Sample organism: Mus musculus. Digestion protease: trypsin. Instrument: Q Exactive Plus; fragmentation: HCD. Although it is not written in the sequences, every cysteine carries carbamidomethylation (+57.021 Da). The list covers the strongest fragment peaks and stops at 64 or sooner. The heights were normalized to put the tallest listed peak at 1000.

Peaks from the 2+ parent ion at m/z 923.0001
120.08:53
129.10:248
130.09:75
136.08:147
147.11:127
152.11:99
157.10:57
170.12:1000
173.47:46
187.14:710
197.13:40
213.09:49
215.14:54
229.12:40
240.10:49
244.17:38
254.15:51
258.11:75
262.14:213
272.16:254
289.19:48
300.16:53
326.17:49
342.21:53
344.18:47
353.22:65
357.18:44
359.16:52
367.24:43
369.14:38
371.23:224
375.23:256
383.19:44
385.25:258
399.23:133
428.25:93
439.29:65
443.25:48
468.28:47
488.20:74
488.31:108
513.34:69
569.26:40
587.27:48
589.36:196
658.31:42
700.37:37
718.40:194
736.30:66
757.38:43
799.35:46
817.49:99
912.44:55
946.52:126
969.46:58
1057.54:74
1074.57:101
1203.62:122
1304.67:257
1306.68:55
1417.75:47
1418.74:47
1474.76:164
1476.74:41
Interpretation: GVK(+86.04)GLTEQEVETILDK
Posterior probability: 90%
Molecular formula: C80H137N19O30 | Error: +4.2 ppm | Bond coverage: 13 of 15 | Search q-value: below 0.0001 | Observed mass: 1843.986 Da
Peak assignments: 147.11 is y(1) | 262.14 is y(2) | 375.23 is y(3) | 488.31 is y(4) | 589.36 is y(5) | 718.40 is y(6) | 946.52 is y(8) | 1074.57 is y(9) | 1203.62 is y(10) | 1304.67 is y(11) | 1417.75 is y(12) | 1474.76 is y(13) | 157.10 is b(2) | 371.23 is b(3) | 428.25 is b(4) | 130.09 is y(1)-NH3 | 1057.54 is y(9)-NH3 | 700.37 is y(12)-H2O 2+ | 353.22 is b(3)-H2O | 129.10 is a(2) | 254.15 is internal-GLT-H2O | 272.16 is internal-GLT | 326.17 is internal-LTE-H2O | 342.21 is internal-ILD | 344.18 is internal-LTE | 357.18 is internal-QEV | 359.16 is internal-TEQ | 385.25 is internal-K(+86.04)GL | 443.25 is internal-VETI | 488.20 is internal-TEQE